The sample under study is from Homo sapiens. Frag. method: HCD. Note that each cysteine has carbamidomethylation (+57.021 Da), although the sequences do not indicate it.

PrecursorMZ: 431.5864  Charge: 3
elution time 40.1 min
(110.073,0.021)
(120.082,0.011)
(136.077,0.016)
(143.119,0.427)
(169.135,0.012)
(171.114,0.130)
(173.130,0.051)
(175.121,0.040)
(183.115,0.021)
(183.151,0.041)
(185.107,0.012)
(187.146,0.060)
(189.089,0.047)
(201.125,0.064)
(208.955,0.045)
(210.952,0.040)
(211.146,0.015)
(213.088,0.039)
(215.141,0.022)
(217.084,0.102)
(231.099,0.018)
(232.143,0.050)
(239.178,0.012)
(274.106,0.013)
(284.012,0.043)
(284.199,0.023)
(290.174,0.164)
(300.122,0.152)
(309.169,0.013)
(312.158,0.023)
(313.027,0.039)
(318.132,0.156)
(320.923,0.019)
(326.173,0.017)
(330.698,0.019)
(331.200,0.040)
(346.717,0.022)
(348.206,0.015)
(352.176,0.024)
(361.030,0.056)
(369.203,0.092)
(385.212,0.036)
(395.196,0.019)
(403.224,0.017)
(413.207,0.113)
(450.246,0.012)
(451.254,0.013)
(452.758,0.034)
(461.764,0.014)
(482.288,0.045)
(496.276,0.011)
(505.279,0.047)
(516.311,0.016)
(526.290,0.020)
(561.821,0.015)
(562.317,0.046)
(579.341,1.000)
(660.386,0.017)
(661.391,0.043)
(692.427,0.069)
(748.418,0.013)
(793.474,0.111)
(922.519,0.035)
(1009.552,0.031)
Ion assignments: 110.073 is Imm-H; 143.119 is a2; 171.114 is b2; 173.130 is int LS-CO; 175.121 is y1; 183.115 is int LS-H2O; 183.151 is int IP-CO; 185.107 is y3++; 187.146 is int TI-CO; 189.089 is int SE-CO; 201.125 is int LS; 211.146 is int IP; 213.088 is int ET-H2O; 215.141 is int TI; 217.084 is int SE; 231.099 is int ET; 232.143 is y2; 284.199 is b3; 290.174 is y5++; 300.122 is int SET-H2O; 318.132 is int SET; 346.717 is y6++; 348.206 is int PIH; 352.176 is y3-NH3; 369.203 is y3; 452.758 is y8-H2O++; 461.764 is y8++; 482.288 is y4; 496.276 is y9-H2O++; 505.279 is y9++; 561.821 is y10++; 562.317 is y5-NH3; 579.341 is y5; 692.427 is y6; 793.474 is y7; 922.519 is y8; 1009.552 is y9
Top hit: GILSETIPIHGR 0.99
Calculated monoisotopic mass: 1291.7248 Da
Protein: Terminal nucleotidyltransferase 5A (TENT5A, Q96IP4)
Residues: 76-87
Protein's organism: Homo sapiens